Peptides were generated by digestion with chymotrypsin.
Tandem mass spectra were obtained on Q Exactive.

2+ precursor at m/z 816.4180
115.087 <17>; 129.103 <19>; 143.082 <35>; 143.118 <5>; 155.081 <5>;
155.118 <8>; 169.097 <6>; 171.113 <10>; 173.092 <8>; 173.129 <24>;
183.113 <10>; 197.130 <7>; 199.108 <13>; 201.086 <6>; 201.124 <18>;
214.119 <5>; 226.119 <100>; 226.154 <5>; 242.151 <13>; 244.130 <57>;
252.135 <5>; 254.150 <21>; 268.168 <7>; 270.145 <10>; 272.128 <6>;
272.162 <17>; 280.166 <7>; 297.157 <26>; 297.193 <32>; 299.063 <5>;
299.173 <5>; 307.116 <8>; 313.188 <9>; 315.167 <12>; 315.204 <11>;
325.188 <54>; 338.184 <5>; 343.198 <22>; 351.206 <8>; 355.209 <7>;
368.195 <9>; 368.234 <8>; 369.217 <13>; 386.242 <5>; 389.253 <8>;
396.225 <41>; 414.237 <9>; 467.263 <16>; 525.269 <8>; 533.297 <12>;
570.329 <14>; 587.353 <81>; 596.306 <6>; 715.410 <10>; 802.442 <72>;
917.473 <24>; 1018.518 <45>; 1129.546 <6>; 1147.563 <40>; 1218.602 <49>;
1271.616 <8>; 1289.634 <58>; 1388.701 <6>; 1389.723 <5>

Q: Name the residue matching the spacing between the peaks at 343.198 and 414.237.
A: The step is 71.039; alanine (A) has residue mass 71.037 and matches it.

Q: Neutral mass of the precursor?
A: 1630.821 Da, calculated as (m/z − 1.00728) × 2.

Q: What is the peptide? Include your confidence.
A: AATVAAETDSQPTRTL
Estimated probability: 99%
Competing matches: n/a

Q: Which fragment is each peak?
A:
- 389.253: y(3) +RTL
- 587.353: y(5) +PT
- 715.410: y(6) +Q
- 802.442: y(7) +S
- 917.473: y(8) +D
- 1018.518: y(9) +T
- 1147.563: y(10) +E
- 1218.602: y(11) +A
- 1289.634: y(12) +A
- 1388.701: y(13) +V
- 143.082: b(2) +AA
- 244.130: b(3) +T
- 343.198: b(4) +V
- 414.237: b(5) +A
- 570.329: y(5)-NH3
- 1129.546: y(10)-H2O
- 1271.616: y(12)-H2O
- 226.119: b(3)-H2O
- 325.188: b(4)-H2O
- 396.225: b(5)-H2O
- 467.263: b(6)-H2O
- 596.306: b(7)-H2O
- 115.087: a(2)
- 315.204: a(4)
- 386.242: a(5)
- 143.118: VA-CO internal
- 155.081: AT-H2O internal
- 171.113: VA internal
- 173.092: AT internal
- 173.129: TV-CO internal
- 183.113: TV-H2O internal
- 199.108: PT internal
- 201.086: AE internal
- 201.124: TV internal
- 242.151: VAA internal
- 254.150: ATV-H2O internal
- 272.162: ATV internal
- 355.209: PTR internal